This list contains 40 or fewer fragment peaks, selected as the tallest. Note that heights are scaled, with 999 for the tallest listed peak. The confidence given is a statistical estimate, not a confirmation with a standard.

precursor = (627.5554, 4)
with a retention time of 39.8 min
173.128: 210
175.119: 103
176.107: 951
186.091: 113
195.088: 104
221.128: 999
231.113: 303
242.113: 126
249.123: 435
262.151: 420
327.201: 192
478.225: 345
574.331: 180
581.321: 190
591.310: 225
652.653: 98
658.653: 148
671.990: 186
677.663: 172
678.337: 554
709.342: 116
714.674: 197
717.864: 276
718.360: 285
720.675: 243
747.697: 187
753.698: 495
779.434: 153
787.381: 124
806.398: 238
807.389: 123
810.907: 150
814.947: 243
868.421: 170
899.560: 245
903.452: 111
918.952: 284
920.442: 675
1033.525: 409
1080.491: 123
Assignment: FTVEGHTDSVGSEKLNQSLSESR
Chance of being right: 0.99
Runners-up: none close
Mods: none
Monoisotopic mass: 2506.1936 Da
Share of listed intensity explained: 67%
Bond coverage: 17 of 22
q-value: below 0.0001
Precursor neutral mass: 2506.192 Da
Order taken from the database: S9-V10, G11-K14, S20-E21
Explained peaks: 175.119 = y1, 195.088 = GH internal, 221.128 = a2, 231.113 = b2-H2O, 249.123 = b2, 262.151 = y2, 478.225 = y4, 591.310 = y5, 658.653 = y18³⁺, 677.663 = y19³⁺, 678.337 = y6, 709.342 = y13-NH3²⁺, 717.864 = y13²⁺, 718.360 = y13²⁺ iso1, 720.675 = y20³⁺, 753.698 = y21³⁺, 787.381 = y22³⁺, 806.398 = y7, 810.907 = y15²⁺, 868.421 = y16²⁺, 918.952 = y17²⁺, 920.442 = y8, 1033.525 = y9

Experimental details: Source species: Maribacter sp. MAR_2009_72. Digestion was done with trypsin. Instrument = Q Exactive HF; fragmentation = HCD.